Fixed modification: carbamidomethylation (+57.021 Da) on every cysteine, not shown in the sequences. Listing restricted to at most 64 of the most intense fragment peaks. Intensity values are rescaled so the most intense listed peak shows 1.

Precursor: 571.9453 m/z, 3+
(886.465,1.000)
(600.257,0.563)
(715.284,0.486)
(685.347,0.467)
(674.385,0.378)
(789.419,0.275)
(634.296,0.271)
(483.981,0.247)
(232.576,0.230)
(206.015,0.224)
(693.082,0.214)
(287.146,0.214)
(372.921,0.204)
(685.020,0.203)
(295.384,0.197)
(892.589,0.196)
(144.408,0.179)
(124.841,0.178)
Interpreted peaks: 674.385: y6, 789.419: y7 +D, 886.465: y8 +P, 715.284: b6, 600.257: PRADC internal
Best hit: DPRADCLPDADRSLL
Match confidence: fairly high
Also possible: none found
Modifications: only the fixed ones | Mass error: -0.6 ppm | From protein: Ankyrin repeat domain-containing protein 17 isoform X1 (LOC113496677, A0A7E5VUF2) | Position in protein: 864-878

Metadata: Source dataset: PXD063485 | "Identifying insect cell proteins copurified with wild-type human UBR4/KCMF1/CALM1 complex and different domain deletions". Sample organism: Trichoplusia ni. The sample: strain: High Five cells; material: purified recombinant human UBR4/KCMF1/CALM1 complex with copurified insect proteins; extract: HisTrap affinity and size-exclusion purification. Enzyme used for proteolysis: Asp-N. The instrument in this experiment was Orbitrap Exploris 480; ions were fragmented by HCD.